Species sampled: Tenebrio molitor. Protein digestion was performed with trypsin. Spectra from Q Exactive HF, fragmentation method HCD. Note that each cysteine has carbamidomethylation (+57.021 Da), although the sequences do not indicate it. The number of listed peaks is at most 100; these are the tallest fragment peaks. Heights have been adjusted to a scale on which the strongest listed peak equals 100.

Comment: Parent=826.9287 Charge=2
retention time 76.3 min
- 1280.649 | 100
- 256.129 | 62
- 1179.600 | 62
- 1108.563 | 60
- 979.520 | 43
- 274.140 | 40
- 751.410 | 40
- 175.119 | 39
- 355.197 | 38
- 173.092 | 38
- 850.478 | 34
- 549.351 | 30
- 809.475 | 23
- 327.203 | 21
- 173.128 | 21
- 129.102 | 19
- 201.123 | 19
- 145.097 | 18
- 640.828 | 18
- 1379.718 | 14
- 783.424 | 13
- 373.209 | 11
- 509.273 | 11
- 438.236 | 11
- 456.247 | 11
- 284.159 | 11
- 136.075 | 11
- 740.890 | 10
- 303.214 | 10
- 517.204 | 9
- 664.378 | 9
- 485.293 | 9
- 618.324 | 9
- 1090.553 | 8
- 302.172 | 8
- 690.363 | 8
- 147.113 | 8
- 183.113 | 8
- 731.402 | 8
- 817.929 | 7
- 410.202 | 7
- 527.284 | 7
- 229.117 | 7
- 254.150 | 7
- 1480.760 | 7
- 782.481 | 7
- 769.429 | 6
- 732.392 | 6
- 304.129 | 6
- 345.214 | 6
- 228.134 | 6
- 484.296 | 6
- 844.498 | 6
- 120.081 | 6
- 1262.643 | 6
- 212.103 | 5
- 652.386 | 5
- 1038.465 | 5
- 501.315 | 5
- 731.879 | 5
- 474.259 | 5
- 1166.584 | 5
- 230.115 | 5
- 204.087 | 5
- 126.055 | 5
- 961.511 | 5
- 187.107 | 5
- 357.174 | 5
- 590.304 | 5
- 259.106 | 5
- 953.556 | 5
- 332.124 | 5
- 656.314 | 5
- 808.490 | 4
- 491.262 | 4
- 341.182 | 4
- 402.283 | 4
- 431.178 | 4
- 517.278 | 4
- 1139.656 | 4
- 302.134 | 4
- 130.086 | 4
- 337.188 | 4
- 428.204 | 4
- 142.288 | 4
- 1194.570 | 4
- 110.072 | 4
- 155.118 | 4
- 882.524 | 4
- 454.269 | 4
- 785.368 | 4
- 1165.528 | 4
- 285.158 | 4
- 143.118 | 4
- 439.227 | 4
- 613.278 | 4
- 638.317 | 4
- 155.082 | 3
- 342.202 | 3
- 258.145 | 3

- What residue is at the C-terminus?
  Arginine, i.e. R.

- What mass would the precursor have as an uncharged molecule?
  That works out to 1651.843 Da: (m/z − 1.00728) × 2.

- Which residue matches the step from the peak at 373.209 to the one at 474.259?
  Spacing 101.050 -> threonine (T), residue mass 101.048.

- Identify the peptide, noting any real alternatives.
  TATVTAEEVSDFVKR [confident, 99%]

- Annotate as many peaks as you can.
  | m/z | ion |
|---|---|
| 120.081 | imm. F |
| 145.097 | a2 |
| 155.082 | b2-H2O |
| 173.092 | b2 |
| 173.128 | internal TV-CO |
| 175.119 | y1 |
| 183.113 | internal TV-H2O |
| 187.107 | internal VS |
| 201.123 | internal TV |
| 229.117 | internal EV |
| 256.129 | b3-H2O |
| 274.140 | b3 |
| 284.159 | internal TVT-H2O |
| 302.134 | internal TAE |
| 302.172 | internal TVT |
| 303.214 | y2 |
| 345.214 | a4 |
| 355.197 | b4-H2O |
| 373.209 | b4 |
| 402.283 | y3 |
| 431.178 | internal TAEE |
| 456.247 | b5-H2O |
| 474.259 | b5 |
| 527.284 | b6-H2O |
| 549.351 | y4 |
| 590.304 | y10^2 |
| 640.828 | y11^2 |
| 664.378 | y5 |
| 690.363 | y12^2 |
| 731.879 | y13-H2O^2 |
| 740.890 | y13^2 |
| 751.410 | y6 |
| 785.368 | b8-H2O |
| 817.929 | precursor-H2O^2 |
| 850.478 | y7 |
| 961.511 | y8-H2O |
| 979.520 | y8 |
| 1090.553 | y9-H2O |
| 1108.563 | y9 |
| 1179.600 | y10 |
| 1262.643 | y11-H2O |
| 1280.649 | y11 |
| 1379.718 | y12 |
| 1480.760 | y13 |

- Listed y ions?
  y1, y2, y3, y4, y5, y6, y7, y8, y9, y10, y11, y12 and y13.